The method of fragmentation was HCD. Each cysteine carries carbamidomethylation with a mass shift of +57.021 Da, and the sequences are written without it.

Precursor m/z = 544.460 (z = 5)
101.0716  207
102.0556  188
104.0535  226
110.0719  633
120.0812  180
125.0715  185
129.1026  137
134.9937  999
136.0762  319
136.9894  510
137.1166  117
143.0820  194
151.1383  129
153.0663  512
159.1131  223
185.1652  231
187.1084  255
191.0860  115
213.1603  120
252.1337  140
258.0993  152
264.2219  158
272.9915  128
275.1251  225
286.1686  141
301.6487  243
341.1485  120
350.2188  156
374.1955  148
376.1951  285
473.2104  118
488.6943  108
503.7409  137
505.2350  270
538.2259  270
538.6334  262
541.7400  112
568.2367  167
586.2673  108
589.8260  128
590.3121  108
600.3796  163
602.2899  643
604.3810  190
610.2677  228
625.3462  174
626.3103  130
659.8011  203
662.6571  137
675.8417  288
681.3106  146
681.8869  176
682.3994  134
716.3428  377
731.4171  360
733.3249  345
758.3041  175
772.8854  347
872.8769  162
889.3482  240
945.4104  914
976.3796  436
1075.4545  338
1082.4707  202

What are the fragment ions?
376.1951 is y3; 505.2350 is y4; 602.2899 is y5; 301.6487 is y5(2+); 733.3249 is y6; 945.4104 is y8; 473.2104 is y8(2+); 1082.4707 is y9; 541.7400 is y9(2+); 610.2677 is y10(2+); 659.8011 is y11(2+); 716.3428 is y12(2+); 772.8854 is y13(2+); 187.1084 is b2; 1075.4545 is b9; 538.2259 is b9(2+); 662.6571 is b17(3+); 159.1131 is a2; 185.1652 is internal-VL-28; 213.1603 is internal-VL; 275.1251 is internal-HH; 341.1485 is internal-PEN; 350.2188 is internal-LVH; 374.1955 is internal-VHH; 101.0716 is immonium Q; 102.0556 is immonium E; 104.0535 is immonium M; 110.0719 is immonium H

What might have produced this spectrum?
VSMNRDEQDVLLVHHPDMPENSR, probability 0.99

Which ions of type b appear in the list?
b2, b9 and b17.